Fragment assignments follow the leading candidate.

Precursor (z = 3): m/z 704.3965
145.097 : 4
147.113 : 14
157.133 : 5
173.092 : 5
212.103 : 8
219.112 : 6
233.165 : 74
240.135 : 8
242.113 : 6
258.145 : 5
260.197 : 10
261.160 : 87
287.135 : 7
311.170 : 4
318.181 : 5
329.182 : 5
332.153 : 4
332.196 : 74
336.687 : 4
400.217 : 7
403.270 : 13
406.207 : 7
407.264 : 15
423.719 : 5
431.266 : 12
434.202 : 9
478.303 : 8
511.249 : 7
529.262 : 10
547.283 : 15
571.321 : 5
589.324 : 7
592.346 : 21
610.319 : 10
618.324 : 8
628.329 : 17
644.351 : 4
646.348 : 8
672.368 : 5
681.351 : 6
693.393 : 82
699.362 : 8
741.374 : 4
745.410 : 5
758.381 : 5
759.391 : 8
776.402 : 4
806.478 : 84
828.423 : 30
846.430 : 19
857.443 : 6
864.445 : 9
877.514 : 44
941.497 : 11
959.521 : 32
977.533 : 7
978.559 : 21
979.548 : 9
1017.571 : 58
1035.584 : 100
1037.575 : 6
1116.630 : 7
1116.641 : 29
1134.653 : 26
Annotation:
mz,ion
147.113,y1
260.197,y2
407.264,y3
478.303,y4
592.346,y5
693.393,y6
806.478,y7
877.514,y8
978.559,y9
1035.584,y10
1134.653,y11
261.160,b2
332.196,b3
431.266,b4
864.445,b9
977.533,b10
1017.571,y10-H2O
1116.641,y11-H2O
571.321,b6-H2O
672.368,b7-H2O
846.430,b9-H2O
959.521,b10-H2O
233.165,a2
403.270,a4
145.097,TA-CO internal
173.092,TA internal
219.112,FA internal
240.135,VGT-H2O internal
258.145,VGT internal
287.135,TNA internal
311.170,ITN-H2O internal
318.181,FAV internal
329.182,ITN internal
400.217,AITN internal
434.202,TNAF internal
Peptide call: LFAVGTTSSLVGTAITNAFIK 99%
Mods: none | Mass error: +0.1 ppm | Bond coverage: 15 of 20 | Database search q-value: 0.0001 | Neutral mass: 2110.168 Da | Residues whose order the peaks leave open: L1-F2, G5-S9

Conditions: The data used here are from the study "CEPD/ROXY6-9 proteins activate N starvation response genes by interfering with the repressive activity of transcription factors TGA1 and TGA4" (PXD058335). In terms of species, the sample is from Arabidopsis thaliana. Peptides were produced with trypsin as the protease. The experiment used Q Exactive HF as its mass spectrometer. Peaks come from MaxQuant's processed lists, in which most multiply charged fragments are given as 1+.